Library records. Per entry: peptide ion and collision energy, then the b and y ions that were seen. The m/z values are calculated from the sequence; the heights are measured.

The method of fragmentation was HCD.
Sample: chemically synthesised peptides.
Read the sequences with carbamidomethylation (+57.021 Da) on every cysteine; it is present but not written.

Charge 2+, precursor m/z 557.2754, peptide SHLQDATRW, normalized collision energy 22
909.454 (0.020) b8
889.453 (1.000) y7
776.369 (0.550) y6
753.353 (0.030) b7
652.305 (0.040) b6
648.310 (0.220) y5
581.268 (0.140) b5
533.283 (0.180) y4
513.759 (0.210) y8(2+)
466.241 (0.130) b4
462.246 (0.050) y3
455.230 (0.400) b8(2+)
445.230 (0.010) y7(2+)
361.198 (0.040) y2
338.182 (0.450) b3
225.098 (0.910) b2
205.097 (0.030) y1

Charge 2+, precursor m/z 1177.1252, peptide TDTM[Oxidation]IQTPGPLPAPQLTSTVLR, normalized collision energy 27
1776.001 (0.060) y17
1647.943 (0.150) y16
1546.895 (1.000) y15
1449.842 (0.070) y14
1392.821 (0.100) y13
1339.656 (0.050) b13
1182.684 (0.470) y11
1171.566 (0.100) b11
1014.594 (0.280) y9
961.430 (0.040) b9
945.046 (0.030) y18(2+)
888.504 (0.040) y17(2+)
824.475 (0.150) y16(2+)
807.355 (0.320) b7
789.483 (0.030) y7
773.951 (0.310) y15(2+)
706.308 (0.140) b6
676.399 (0.050) y6
578.249 (0.160) b5
575.351 (0.050) y5
488.319 (0.030) y4
465.165 (0.150) b4
288.203 (0.060) y2
217.082 (0.020) b2
175.119 (0.080) y1

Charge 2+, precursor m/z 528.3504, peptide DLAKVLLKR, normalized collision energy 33
827.583 (0.430) y7
756.545 (0.530) y6
753.487 (0.040) b7
640.403 (0.050) b6
628.450 (1.000) y5
529.382 (0.580) y4
527.319 (0.140) b5
470.837 (0.180) y8(2+)
428.250 (0.060) b4
416.298 (0.170) y3
414.295 (0.500) y7(2+)
378.776 (0.280) y6(2+)
303.214 (0.080) y2
300.155 (0.100) b3
229.118 (0.430) b2
175.119 (0.830) y1

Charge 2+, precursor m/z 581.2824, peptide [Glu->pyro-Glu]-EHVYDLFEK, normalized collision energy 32
913.467 (0.230) y7
886.409 (0.020) b7
814.398 (0.370) y6
739.341 (0.140) b6
651.335 (0.150) y5
626.257 (0.350) b5
536.308 (0.150) y4
511.230 (0.060) b4
423.224 (0.150) y3
348.167 (0.400) b3
326.171 (0.020) y5(2+)
276.155 (0.110) y2
249.098 (1.000) b2
147.113 (0.190) y1

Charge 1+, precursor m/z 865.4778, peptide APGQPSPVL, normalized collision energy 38
794.441 (0.022) y8
734.383 (0.022) b8
538.262 (0.067) b6
512.308 (0.247) y5
451.230 (0.034) b5
415.255 (0.202) y4
354.177 (0.573) b4
328.223 (1.000) y3
231.170 (0.135) y2
226.119 (0.191) b3
169.097 (0.281) b2

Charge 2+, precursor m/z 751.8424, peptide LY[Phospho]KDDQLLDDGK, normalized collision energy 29
1356.572 (0.040) b11
1299.550 (0.410) b10
1184.523 (0.310) b9
1146.564 (0.670) y10
1069.497 (0.300) b8
1018.469 (0.680) y9
956.412 (0.340) b7
903.442 (0.310) y8
843.328 (0.220) b6
788.415 (0.240) y7
715.270 (0.500) b5
695.300 (0.690) y11(2+)
660.356 (0.310) y6
573.786 (0.360) y10(2+)
547.272 (0.600) y5
485.216 (0.200) b3
434.188 (0.830) y4
357.121 (0.980) b2
319.161 (0.740) y3
204.134 (1.000) y2
147.113 (0.170) y1

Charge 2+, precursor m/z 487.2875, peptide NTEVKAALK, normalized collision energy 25
827.462 (0.333) b8
758.477 (1.000) y7
714.378 (0.167) b7
629.434 (0.500) y6
530.366 (0.333) y5
430.266 (0.667) y8(2+)
345.140 (0.167) b3
216.098 (0.667) b2
147.113 (0.500) y1

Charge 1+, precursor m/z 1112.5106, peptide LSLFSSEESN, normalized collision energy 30
893.425 (0.344) b8
799.310 (0.344) y7
652.242 (0.531) y6
635.340 (0.312) b6
565.210 (0.469) y5
548.308 (0.438) b5
478.178 (0.250) y4
461.276 (0.531) b4
349.135 (0.469) y3
314.207 (1.000) b3
220.093 (0.844) y2
201.123 (0.906) b2
133.061 (0.312) y1